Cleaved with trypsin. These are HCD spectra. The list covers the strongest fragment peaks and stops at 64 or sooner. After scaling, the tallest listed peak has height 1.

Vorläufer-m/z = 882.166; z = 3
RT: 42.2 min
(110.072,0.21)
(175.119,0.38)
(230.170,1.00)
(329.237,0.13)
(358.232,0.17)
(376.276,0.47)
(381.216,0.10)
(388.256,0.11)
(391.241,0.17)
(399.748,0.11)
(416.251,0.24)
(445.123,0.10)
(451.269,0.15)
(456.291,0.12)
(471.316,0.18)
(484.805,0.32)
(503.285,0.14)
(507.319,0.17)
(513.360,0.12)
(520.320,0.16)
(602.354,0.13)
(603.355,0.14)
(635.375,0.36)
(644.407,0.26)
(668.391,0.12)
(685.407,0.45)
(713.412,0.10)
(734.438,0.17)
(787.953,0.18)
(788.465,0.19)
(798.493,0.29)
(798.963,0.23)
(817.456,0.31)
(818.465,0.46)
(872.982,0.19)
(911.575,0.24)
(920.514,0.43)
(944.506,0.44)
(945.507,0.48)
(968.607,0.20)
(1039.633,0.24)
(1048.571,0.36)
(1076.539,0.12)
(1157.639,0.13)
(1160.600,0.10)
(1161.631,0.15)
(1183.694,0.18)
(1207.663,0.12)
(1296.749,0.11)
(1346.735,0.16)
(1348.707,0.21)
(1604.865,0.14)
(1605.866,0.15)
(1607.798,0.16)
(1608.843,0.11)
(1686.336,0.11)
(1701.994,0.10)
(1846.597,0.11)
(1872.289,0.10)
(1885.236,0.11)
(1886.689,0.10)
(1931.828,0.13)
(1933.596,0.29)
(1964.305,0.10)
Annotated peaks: intact tag 230.17, y1 376.28, b5 685.41, y6 920.51, y3 635.38, y7 1048.57, b6 798.49, b7 911.58, b9 1039.63, y10 1348.71, b8 968.61, b11 1183.69, b3 471.32, y2 507.32, y4 734.44, b2 358.23, y13 1605.87, b12 1296.75
Likeliest peptide: (tmt)-AGLVDILGASGISNVQGEVQMK(tmt)
ID confidence: near certain, 99%
Elemental formula: C109[13C]8H200N28[15N]2O36S | Calculated mass: 2643.4671 Da | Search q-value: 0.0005 | Observed mass: 2643.476 Da